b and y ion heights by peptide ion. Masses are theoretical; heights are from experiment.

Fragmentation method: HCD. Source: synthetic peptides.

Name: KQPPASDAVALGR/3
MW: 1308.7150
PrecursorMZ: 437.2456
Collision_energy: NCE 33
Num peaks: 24
175.119 12 y1
226.137 3 b4²⁺
232.140 15 y2
257.161 5 b2
258.169 2 y5²⁺
261.655 2 b5²⁺
345.224 27 y3
354.214 7 b3
362.685 2 b7²⁺
398.203 2 b8²⁺
416.262 100 y4
478.762 1 y10²⁺
515.330 34 y5
522.303 7 b5
527.288 3 y11²⁺
586.367 12 y6
591.317 2 y12²⁺
609.336 2 b6
701.394 5 y7
724.362 21 b7
788.426 3 y8
795.400 22 b8
894.468 1 b9
956.516 1 y10

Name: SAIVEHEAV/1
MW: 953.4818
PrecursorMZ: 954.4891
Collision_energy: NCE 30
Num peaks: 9
272.160 30 b3
371.229 16 b4
455.225 60 y4
500.271 20 b5
584.267 20 y5
637.330 55 b6
683.336 13 y6
766.373 100 b7
837.410 42 b8

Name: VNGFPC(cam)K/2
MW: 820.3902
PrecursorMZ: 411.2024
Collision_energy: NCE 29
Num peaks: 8
147.113 6 y1
214.119 9 b2
271.140 4 b3
307.143 11 y2
404.196 100 y3
551.265 5 y4
608.286 22 y5
722.329 24 y6

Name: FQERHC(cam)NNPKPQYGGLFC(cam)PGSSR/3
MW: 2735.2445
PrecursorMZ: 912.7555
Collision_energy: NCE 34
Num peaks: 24
136.073 5 Y immonium
175.119 10 y1
276.134 8 b2
486.709 9 b7²⁺
503.257 19 y5
543.730 38 b8²⁺
561.278 14 b4
592.257 11 b9²⁺
656.304 8 b10²⁺
663.288 6 y6
698.337 12 b5
704.831 8 b11²⁺
713.333 10 y13²⁺
810.356 15 y7
858.368 6 b6
972.410 12 b7
980.462 6 y9
1037.483 32 y10
1086.453 42 b8
1200.547 51 y11
1311.601 29 b10
1328.605 7 y12
1425.658 100 y13
1553.753 6 y14

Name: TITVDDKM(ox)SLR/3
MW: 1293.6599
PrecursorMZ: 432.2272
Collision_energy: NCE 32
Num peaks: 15
175.119 60 y1
215.139 36 b2
288.203 13 y2
325.686 15 y5²⁺
375.235 28 y3
383.200 42 y6²⁺
440.713 59 y7²⁺
490.247 38 y8²⁺
522.270 28 y4
540.771 88 y9²⁺
597.313 4 y10²⁺
650.365 28 y5
765.392 25 y6
880.419 100 y7
979.488 7 y8

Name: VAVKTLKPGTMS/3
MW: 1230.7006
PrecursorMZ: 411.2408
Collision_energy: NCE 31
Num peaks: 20
106.050 100 y1
171.113 73 b2
237.090 9 y2
270.181 9 b3
338.138 2 y3
398.276 6 b4
419.281 1 b8²⁺
447.792 1 b9²⁺
481.771 21 y9²⁺
492.212 38 y5
498.316 6 b10²⁺
499.324 14 b5
531.305 3 y10²⁺
566.823 13 y11²⁺
612.408 13 b6
620.307 10 y6
733.391 8 y7
740.503 3 b7
834.439 23 y8
962.534 7 y9

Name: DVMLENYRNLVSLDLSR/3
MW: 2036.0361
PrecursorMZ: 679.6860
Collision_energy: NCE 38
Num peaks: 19
175.119 83 y1
215.103 80 b2
346.143 17 b3
375.235 98 y3
490.262 22 y4
586.841 7 y10²⁺
603.346 10 y5
668.373 12 y11²⁺
690.378 100 y6
725.394 29 y12²⁺
789.446 56 y7
789.915 54 y13²⁺
846.457 61 y14²⁺
902.531 17 y8
911.978 61 y15²⁺
961.512 7 y16²⁺
1016.573 17 y9
1021.477 7 b8
1135.520 10 b9